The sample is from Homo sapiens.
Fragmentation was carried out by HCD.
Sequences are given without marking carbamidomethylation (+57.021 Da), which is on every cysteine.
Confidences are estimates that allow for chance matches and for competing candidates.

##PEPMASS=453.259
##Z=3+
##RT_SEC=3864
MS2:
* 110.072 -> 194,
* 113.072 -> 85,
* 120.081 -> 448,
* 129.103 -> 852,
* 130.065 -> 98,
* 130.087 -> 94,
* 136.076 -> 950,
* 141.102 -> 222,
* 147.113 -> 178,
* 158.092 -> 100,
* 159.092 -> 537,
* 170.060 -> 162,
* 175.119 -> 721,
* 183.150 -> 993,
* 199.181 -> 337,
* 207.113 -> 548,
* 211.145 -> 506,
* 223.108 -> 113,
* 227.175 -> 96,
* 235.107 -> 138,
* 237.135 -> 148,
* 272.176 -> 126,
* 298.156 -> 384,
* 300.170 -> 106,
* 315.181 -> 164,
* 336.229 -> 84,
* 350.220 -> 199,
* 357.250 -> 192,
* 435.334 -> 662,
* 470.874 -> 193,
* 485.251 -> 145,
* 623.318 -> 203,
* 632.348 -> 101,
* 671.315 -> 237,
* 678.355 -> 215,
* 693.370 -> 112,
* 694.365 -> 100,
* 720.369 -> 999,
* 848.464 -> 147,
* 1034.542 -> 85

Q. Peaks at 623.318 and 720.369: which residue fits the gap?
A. gap=97.051; residue=proline (P); residue mass=97.053

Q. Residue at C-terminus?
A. Residue: arginine (R).

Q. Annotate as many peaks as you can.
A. y1 +R at 175.12, y5 at 623.32, y6 +P at 720.37, y7 +K at 848.46, y8 +W at 1034.54, b2 +PL at 211.15, y1-NH3 at 158.09, a2 at 183.15, internal LI-CO at 199.18, internal LI at 227.18, internal IW-CO at 272.18, internal IW at 300.17, internal WK at 315.18, Y immonium at 136.08, W immonium at 159.09

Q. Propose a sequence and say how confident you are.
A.
#1 PLIWKPGYLDR (prob. 0.99)

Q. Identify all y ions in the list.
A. y1, y5, y6, y7 and y8.

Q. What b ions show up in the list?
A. b2.